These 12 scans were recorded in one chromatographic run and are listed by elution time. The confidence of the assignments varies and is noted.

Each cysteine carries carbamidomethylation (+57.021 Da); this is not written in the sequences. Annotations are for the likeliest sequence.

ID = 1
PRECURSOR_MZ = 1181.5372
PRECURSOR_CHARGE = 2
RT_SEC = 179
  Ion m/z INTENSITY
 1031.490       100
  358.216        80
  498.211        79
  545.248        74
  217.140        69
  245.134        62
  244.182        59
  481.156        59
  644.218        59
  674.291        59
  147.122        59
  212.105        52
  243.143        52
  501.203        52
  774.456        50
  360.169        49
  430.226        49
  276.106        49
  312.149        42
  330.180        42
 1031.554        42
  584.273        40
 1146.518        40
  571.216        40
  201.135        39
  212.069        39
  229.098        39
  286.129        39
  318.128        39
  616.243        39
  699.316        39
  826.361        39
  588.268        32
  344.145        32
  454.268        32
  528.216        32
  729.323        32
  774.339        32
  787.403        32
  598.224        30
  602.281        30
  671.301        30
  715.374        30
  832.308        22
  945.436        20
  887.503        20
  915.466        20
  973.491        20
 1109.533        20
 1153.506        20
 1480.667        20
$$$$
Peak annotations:
430.226 → y4
545.248 → y5 +D
674.291 → y6 +E
1031.490 → y9 +PFL
1146.518 → y10 +D
774.339 → b7
528.216 → y5-NH3
481.156 → b5-NH3
644.218 → b6-NH3
602.281 → internal PFLED
Candidate sequences:
1. DPNNGYISLEIDPFLEDDAPK: 90%
Molecular formula: C105H156N24O38
From protein: Transaldolase (tal, A0AAE7P948)
Precursor neutral mass: 2361.060 Da

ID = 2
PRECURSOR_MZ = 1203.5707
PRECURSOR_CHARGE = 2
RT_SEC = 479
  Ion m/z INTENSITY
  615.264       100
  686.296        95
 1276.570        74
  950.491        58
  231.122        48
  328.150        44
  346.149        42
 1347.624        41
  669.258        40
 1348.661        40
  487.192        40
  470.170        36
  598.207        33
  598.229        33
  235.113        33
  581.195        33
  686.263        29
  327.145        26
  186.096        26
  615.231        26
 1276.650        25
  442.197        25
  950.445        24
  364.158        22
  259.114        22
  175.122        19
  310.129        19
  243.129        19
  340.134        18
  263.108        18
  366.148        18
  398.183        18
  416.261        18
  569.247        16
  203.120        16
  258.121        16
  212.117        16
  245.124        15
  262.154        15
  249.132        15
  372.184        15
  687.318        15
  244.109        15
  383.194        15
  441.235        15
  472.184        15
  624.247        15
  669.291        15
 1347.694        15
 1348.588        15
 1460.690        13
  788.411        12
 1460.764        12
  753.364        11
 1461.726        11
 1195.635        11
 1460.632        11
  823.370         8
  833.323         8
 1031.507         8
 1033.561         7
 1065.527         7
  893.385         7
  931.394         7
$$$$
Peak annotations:
175.122 → y1 +R
416.261 → y3 +QI
950.491 → y7
1065.527 → y8 +D
1276.650 → y10 +PN
1347.624 → y11 +A
1460.764 → y12 +I
259.114 → b2 +[-17.0265]-QF
487.192 → b4 +NN
615.264 → b5 +Q
686.296 → b6 +A
470.170 → b4-NH3
598.229 → b5-NH3
669.258 → b6-NH3
231.122 → a2
Candidate sequences:
1. [-17.0265]-QFNNQAFLIAPNDELYEQIR: 50%
2. [-17.0265]-QFNNQAFLIAPNDEIYEQIR: 50%
The I/L forms fit the peaks equally well.
Precursor neutral mass: 2405.127 Da

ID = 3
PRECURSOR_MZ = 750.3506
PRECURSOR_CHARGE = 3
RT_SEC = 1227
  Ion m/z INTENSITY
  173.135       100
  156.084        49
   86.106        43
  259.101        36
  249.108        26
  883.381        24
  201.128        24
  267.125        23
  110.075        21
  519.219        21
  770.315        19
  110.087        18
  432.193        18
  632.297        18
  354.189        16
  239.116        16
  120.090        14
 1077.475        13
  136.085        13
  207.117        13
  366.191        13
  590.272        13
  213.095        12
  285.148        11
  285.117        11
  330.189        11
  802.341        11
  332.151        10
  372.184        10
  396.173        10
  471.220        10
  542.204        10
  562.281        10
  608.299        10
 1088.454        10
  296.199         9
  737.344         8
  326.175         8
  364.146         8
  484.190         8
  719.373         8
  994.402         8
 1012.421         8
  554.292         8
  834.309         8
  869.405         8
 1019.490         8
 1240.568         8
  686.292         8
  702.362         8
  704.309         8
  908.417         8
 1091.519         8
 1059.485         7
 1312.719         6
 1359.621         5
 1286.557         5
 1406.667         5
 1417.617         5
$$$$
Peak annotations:
285.117 → y2 +EH
432.193 → y3 +F
519.219 → y4 +S
632.297 → y5 +L
908.417 → y7 +YI
201.128 → b2 +SI
1019.490 → y8-H2O
554.292 → b5-H2O
173.135 → a2
364.146 → internal SFE
542.204 → internal HEM[+15.9949]Q
Candidate sequences:
1. SIEEIVHEM[+15.9949]QEYILSFEH: 90%
Molecular formula: C100H149N23O34S
From protein: Adenylate kinase (adk, A0ABD7CC58)
Precursor neutral mass: 2248.030 Da

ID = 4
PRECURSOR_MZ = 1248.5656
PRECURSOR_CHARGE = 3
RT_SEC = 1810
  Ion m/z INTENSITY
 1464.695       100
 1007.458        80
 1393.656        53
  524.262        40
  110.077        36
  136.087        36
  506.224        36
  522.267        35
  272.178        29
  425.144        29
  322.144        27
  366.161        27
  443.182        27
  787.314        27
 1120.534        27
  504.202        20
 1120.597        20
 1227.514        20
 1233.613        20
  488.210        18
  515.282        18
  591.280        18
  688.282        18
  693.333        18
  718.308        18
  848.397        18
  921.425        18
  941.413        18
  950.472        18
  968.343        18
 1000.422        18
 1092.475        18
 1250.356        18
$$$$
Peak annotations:
272.178 → y2 +PR
522.267 → y4 +SY
950.472 → y8
1007.458 → y9 +G
1120.534 → y10 +I
1233.613 → y11 +L
1393.656 → y12 +C
1464.695 → y13 +A
506.224 → b5-H2O
718.308 → b13-H2O++
366.161 → internal TTY
Candidate sequences:
1. ASTTYIATDEDREGEAIGYHVACLIGGELESYPR: 60%
2. something else: 40%
Precursor neutral mass: 3742.675 Da

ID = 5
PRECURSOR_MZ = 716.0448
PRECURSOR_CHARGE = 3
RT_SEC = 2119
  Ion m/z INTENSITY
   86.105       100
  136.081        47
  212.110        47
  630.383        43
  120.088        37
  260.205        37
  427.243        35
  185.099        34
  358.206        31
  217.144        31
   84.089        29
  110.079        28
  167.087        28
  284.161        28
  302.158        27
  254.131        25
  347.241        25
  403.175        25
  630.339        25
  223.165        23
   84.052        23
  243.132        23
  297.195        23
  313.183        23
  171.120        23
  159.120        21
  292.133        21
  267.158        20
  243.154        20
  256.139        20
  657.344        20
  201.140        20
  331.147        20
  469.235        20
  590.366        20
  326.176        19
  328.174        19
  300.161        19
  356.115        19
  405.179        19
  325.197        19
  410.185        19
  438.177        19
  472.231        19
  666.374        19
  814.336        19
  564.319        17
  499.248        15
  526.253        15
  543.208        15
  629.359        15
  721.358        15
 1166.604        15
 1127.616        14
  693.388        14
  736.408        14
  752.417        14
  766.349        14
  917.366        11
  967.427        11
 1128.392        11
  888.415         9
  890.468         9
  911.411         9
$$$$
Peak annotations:
260.205 → y2 +LK
347.241 → y3 +S
267.158 → y5++ +SV
630.383 → y6 +P
171.120 → b2 +LG
657.344 → b6
1127.616 → y11-H2O
564.319 → y11-H2O++
736.408 → y14-H2O++
752.417 → b7-H2O
Candidate sequences:
1. LGLEIMLCAPSSMLPSVSLK: 90%
Molecular formula: C94H164N22O28S3
From protein: Aspartate carbamoyltransferase catalytic subunit (pyrB, O25716)
Precursor neutral mass: 2145.113 Da

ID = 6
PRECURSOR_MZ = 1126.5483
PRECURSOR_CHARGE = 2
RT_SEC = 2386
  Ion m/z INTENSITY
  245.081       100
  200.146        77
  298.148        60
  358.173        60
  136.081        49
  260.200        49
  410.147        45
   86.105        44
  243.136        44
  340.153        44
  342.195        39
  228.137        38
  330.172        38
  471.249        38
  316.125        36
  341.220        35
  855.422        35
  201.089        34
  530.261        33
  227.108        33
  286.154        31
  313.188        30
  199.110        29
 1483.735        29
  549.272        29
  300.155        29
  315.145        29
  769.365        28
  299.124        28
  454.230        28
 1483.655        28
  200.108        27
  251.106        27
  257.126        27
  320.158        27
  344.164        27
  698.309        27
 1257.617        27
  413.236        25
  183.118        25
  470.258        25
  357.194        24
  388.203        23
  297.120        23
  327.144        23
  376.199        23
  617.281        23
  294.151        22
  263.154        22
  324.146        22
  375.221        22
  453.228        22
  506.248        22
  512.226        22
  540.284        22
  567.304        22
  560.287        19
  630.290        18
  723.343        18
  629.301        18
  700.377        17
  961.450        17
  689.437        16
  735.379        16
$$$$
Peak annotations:
260.200 → y2 +LK
375.221 → y3 +D
506.248 → y4 +M
855.422 → y7 +SVY
1257.617 → y11
629.301 → y11++
1483.735 → y13 +PE
245.081 → b2 +ED
358.173 → b3 +I
471.249 → b4 +I
340.153 → b3-H2O
453.228 → b4-H2O
330.172 → a3
313.188 → internal IAQ
413.236 → internal DIIA
454.230 → internal QVPE
Candidate sequences:
1. EDIIAQVPEATMVSVYMDLK: 90%
Molecular formula: C99H162N22O33S2
From protein: RNA polymerase sigma factor RpoD (rpoD, P55993)
Precursor neutral mass: 2251.082 Da

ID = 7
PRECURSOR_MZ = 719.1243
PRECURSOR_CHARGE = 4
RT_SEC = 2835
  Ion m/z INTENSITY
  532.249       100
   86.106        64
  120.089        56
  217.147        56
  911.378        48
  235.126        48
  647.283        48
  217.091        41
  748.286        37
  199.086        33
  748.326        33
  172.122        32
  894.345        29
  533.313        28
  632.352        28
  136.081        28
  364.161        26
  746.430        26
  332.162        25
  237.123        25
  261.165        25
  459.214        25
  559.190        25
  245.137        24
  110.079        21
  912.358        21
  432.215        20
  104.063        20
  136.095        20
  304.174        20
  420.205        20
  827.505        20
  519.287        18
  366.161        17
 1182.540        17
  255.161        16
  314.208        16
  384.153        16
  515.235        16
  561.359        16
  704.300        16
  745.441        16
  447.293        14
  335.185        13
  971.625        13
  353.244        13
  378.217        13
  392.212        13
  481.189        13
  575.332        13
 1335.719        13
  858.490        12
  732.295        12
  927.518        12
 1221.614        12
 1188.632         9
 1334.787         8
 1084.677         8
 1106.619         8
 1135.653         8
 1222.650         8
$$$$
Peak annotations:
647.283 → y5
748.326 → y6 +T
911.378 → y7 +Y
1182.540 → y10 +SAI
245.137 → b2 +ML
332.162 → b3 +S
515.235 → y4-H2O
366.161 → y6-NH3++
894.345 → y7-NH3
1335.719 → b12-NH3
304.174 → a3
Candidate sequences:
1. MLSEFLLANPHVLLISAIYTNDNER: 90%
Molecular formula: C129H205N33O39S
Precursor neutral mass: 2872.468 Da

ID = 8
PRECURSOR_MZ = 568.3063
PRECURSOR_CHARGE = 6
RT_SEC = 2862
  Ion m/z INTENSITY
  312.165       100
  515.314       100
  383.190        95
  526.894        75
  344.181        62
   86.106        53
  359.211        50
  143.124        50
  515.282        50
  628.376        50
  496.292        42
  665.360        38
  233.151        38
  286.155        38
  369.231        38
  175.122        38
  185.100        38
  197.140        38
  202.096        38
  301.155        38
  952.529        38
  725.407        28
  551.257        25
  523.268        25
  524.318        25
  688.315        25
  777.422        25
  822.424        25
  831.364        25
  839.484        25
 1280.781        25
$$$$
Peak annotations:
175.122 → y1 +R
359.211 → y3 +PS
515.282 → y5 +GV
628.376 → y6 +L
725.407 → y7 +P
839.484 → y8 +N
952.529 → y9 +L
822.424 → y8-NH3
301.155 → internal VSN
383.190 → internal PVAD
Candidate sequences:
1. GIVSNIVPVADMPYTADGEPVDIVLNPLGVPSR: 60%
2. something else: 40%
Precursor neutral mass: 3403.794 Da

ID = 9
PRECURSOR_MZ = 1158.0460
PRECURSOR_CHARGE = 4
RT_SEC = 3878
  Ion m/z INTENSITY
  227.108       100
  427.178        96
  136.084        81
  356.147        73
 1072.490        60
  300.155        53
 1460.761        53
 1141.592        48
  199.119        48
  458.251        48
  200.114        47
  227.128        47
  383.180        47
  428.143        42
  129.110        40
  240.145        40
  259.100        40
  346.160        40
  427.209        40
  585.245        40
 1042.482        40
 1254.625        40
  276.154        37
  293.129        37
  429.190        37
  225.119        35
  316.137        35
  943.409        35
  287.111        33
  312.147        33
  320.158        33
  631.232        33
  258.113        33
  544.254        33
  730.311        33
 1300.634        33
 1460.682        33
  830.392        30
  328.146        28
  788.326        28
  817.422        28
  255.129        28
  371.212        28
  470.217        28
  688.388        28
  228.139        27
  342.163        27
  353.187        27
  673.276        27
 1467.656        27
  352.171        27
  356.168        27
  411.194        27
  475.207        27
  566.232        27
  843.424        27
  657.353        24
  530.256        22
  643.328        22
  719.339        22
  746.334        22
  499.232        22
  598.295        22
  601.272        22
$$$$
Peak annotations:
276.154 → y2 +EK
688.388 → y6
817.422 → y7 +E
1460.761 → y12
943.409 → b8
1042.482 → b9 +V
1254.625 → b11 +VI
353.187 → b4-NH3
129.110 → imm R
Candidate sequences:
1. AQIGEWEEVVIAPEEAYGVYESSYLQEVPRDQFEGIELEK: 60%
2. something else: 40%
Precursor neutral mass: 4628.155 Da

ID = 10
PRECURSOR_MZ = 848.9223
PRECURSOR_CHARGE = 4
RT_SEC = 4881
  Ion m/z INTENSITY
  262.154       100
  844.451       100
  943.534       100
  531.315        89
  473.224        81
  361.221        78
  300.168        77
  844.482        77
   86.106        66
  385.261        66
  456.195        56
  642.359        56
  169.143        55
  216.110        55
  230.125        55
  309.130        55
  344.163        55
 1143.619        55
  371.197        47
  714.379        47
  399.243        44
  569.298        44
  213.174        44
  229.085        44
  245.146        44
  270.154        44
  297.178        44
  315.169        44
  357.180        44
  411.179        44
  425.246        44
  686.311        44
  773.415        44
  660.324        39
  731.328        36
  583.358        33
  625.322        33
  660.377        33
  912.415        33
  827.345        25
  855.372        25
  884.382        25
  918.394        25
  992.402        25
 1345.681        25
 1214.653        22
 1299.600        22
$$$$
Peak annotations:
361.221 → y3 +VDK
531.315 → y5 +GL
660.377 → y6 +E
773.415 → y7 +L
844.482 → y8 +A
943.534 → y9 +V
1143.619 → y11 +SI
1214.653 → y12 +A
473.224 → b4
714.379 → b6 +LQ
642.359 → y6-H2O
456.195 → b4-NH3
912.415 → b8-NH3
844.451 → precursor-H2O++++
315.169 → internal SNI
344.163 → internal QSQ
371.197 → internal ALEG
Candidate sequences:
1. LMNNLQSQCTSNINSITQMASIVALEGLVDK: 90%
Molecular formula: C141H242N40O50S3
Precursor neutral mass: 3391.660 Da

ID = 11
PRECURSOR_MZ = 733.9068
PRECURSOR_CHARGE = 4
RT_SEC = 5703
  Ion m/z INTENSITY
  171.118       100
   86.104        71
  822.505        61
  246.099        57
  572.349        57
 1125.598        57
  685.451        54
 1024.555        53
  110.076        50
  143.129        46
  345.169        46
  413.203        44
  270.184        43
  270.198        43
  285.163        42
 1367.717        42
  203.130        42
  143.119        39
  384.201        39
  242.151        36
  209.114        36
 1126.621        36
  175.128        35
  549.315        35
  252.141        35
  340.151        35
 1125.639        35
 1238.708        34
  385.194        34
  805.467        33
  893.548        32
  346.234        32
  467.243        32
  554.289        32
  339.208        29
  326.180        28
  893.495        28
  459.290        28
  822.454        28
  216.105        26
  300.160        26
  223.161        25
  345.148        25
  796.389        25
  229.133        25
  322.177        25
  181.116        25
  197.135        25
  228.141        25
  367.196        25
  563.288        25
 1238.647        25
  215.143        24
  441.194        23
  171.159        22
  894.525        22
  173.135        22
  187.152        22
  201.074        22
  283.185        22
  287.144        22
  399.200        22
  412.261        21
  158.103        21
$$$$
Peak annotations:
175.128 → y1 +R
459.290 → y4 +NAV
572.349 → y5 +I
685.451 → y6 +L
822.505 → y7 +H
893.548 → y8 +A
1024.555 → y9 +M
1125.639 → y10 +T
1238.708 → y11 +L
1367.717 → y12 +E
171.118 → b2 +GI
270.184 → b3 +V
805.467 → y7-NH3
554.289 → y10-H2O++
143.119 → a2
242.151 → internal AAV
285.163 → internal NAV
287.144 → internal TAN
300.160 → internal AVE
340.151 → internal MAH
412.261 → internal LINA
441.194 → internal TMAH
Candidate sequences:
1. GIVVMNIPTANTIAAVELTMAHLINAVR: 90%
Molecular formula: C129H222N36O37S2
Precursor neutral mass: 2931.598 Da

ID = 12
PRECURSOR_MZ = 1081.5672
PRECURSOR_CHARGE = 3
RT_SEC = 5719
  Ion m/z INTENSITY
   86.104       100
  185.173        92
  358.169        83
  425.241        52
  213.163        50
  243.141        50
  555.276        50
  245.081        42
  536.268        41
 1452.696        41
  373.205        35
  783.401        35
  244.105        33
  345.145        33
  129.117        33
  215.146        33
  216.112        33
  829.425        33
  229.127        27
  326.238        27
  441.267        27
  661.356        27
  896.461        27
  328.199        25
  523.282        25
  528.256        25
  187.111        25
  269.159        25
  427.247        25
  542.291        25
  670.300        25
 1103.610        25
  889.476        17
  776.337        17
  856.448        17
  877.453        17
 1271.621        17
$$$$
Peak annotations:
661.356 → y6
889.476 → y8 +ID
1103.610 → y10 +TL
1452.696 → y13 +YAD
783.401 → y14++ +L
896.461 → y16++ +IL
213.163 → b2 +VL
326.238 → b3 +L
1271.621 → y12-H2O
345.145 → internal TNE
425.241 → internal VIDP
555.276 → internal PITNE
Candidate sequences:
1. VLLEDVIDPITNEILLYADTLIDEEGAKK: 90%
Molecular formula: C146H240N32O50
From protein: Bifunctional DNA-directed RNA polymerase subunit beta-beta' (rpoBC, O25806)
Precursor neutral mass: 3241.680 Da

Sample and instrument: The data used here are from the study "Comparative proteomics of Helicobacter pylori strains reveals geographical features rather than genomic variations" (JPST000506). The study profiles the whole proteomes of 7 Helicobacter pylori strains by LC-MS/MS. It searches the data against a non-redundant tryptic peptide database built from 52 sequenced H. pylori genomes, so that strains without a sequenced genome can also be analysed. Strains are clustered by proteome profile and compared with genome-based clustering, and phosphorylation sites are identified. Conditions of this sample: organism: Helicobacter pylori. Protease used: trypsin.